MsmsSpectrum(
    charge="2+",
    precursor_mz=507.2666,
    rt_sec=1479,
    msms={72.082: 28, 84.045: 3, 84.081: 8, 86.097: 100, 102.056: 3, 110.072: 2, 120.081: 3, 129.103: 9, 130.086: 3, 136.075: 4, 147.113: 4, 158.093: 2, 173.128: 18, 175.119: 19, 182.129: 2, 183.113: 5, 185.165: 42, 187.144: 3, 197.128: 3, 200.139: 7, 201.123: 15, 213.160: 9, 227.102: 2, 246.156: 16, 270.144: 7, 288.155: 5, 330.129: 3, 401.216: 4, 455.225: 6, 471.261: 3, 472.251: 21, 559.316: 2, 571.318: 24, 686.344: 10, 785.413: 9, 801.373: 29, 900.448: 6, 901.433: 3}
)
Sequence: IVDDVPEAR
Probability: 99%
Elemental formula: C43H72N12O16 | Calculated mass: 1012.5189 Da | Precursor error: -0.3 ppm | Share of listed intensity explained: 74% | Bond coverage: 7 of 8 | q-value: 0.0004 | Taxon: Leishmania mexicana | Precursor neutral mass: 1012.519 Da | Order taken from the database: P6-E7
Fragment annotation: 86.10 (imm(L/I)), 185.17 (a2), 801.37 (y7), 72.08 (imm(V)), 571.32 (y5), 472.25 (y4), 175.12 (y1), 246.16 (y2), 686.34 (y6), 213.16 (b2), 455.23 (y4-NH3), 900.45 (y8), 330.13 (int. VDD), 197.13 (int. VP), 84.05 (imm(E-H2O)), 102.06 (imm(E)), 227.10 (int. PE), 158.09 (y1-NH3)

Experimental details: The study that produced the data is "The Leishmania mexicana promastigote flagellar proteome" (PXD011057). The sample was obtained from Leishmania mexicana MHOM/GT/2001/U1103. The study defines the protein composition of the Leishmania mexicana promastigote flagellum. Promastigotes were deflagellated by calcium shock and mechanical shearing; isolated flagella and deflagellated cell bodies were each split into detergent-soluble and detergent-insoluble fractions, and the four fractions were compared by label-free spectral index quantitation (SINQ) to find proteins enriched in each. Sample conditions: run type: fraction series; time: promastigote stage; material: deflagellated cell bodies; extract: detergent-soluble (1% octylglucoside supernatant); fraction: gel slice 3. The sample was digested using trypsin. Acquisition was done on Q Exactive.